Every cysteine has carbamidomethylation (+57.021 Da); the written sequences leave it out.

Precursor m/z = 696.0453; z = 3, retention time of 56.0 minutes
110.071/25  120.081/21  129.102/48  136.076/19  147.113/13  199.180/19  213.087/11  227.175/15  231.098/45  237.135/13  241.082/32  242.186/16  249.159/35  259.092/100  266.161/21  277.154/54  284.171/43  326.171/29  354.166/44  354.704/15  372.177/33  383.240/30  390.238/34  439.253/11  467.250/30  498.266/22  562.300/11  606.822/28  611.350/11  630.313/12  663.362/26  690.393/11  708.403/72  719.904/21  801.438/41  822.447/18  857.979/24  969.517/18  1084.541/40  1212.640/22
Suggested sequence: EEILYLLKDFNPLDVHK
How sure: high, 99%
Modified residues: none | Elemental formula: C98H152N22O28 | Calculated mass: 2085.1146 Da | Matched intensity: 98% | Precursor neutral mass: 2085.114 Da
Fragment matches: immonium H = 110.071 | immonium F = 120.081 | y1-H2O = 129.102 | immonium Y = 136.076 | y1 = 147.113 | internal-IL-CO = 199.180 | internal-IL = 227.175 | a2 = 231.098 | internal-VH = 237.135 | b2-H2O = 241.082 | internal-LK = 242.186 | internal-LY-CO = 249.159 | b2 = 259.092 | y2-H2O = 266.161 | internal-LY = 277.154 | y2 = 284.171 | internal-PLD = 326.171 | b3-H2O = 354.166 | y6(2+) = 354.704 | b3 = 372.177 | y3 = 383.240 | internal-ILY = 390.238 | b4-H2O = 467.250 | y4 = 498.266 | internal-PLDVH = 562.300 | y10(2+) = 606.822 | y5 = 611.350 | b5-H2O = 630.313 | y11(2+) = 663.362 | y6-H2O = 690.393 | y6 = 708.403 | y12(2+) = 719.904 | y13(2+) = 801.438 | y7 = 822.447 | y14(2+) = 857.979 | y8 = 969.517 | y9 = 1084.541 | y10 = 1212.640

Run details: Sample details: run type: standard. The fragments were produced by HCD. The peptides are synthetic standards.